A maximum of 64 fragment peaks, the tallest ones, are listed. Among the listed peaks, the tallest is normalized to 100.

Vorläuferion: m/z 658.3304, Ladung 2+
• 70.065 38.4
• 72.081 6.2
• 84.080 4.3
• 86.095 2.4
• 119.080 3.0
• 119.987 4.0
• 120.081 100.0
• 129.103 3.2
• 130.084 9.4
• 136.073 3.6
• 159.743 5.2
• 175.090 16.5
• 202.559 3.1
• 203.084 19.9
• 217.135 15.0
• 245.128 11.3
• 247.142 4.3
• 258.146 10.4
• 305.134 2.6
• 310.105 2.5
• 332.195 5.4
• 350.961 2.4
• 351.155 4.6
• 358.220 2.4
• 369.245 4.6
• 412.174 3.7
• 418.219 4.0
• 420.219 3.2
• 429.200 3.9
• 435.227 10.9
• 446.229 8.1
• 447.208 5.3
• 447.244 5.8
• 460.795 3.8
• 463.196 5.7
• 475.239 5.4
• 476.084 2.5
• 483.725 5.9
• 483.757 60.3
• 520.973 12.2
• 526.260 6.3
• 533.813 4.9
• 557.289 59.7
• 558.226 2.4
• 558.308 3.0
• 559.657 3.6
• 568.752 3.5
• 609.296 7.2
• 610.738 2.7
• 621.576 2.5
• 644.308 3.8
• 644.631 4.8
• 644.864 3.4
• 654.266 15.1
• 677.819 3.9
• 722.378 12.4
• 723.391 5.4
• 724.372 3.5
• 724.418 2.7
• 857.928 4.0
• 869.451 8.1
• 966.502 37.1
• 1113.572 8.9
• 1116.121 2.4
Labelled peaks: 332.195 = y3+, 446.229 = y4+, 609.296 = y5+, 722.378 = y6+, 869.451 = y7+, 435.227 = y7++, 966.502 = y8+, 483.757 = y8++, 1113.572 = y9+, 557.289 = y9++, 203.084 = b2+, 447.208 = b4+, 129.103 = y1-H2O+, 130.084 = y1-NH3+, 258.146 = y2-NH3+, 475.239 = y8-NH3++, 429.200 = b4-H2O+, 175.090 = a2+, 217.135 = int FP-CO, 245.128 = int FP, 247.142 = int VF, 463.196 = int YNGQ, 70.065 = immonium P, 72.081 = immonium V, 84.080 = immonium K-NH3, 86.095 = immonium L/I, 120.081 = immonium F, 136.073 = immonium Y
Call: CVFPFIYNGQK (confidence 99%)
Monoisotopic mass: 1314.6431 Da
Precursor error: +2.4 ppm
Intensity explained: 76%
Cleavages seen: 7 of 10
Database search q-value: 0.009
Order not shown by the fragments: C1-V2, G9-K11

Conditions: The sample was digested using trypsin. Dissociation method: CID.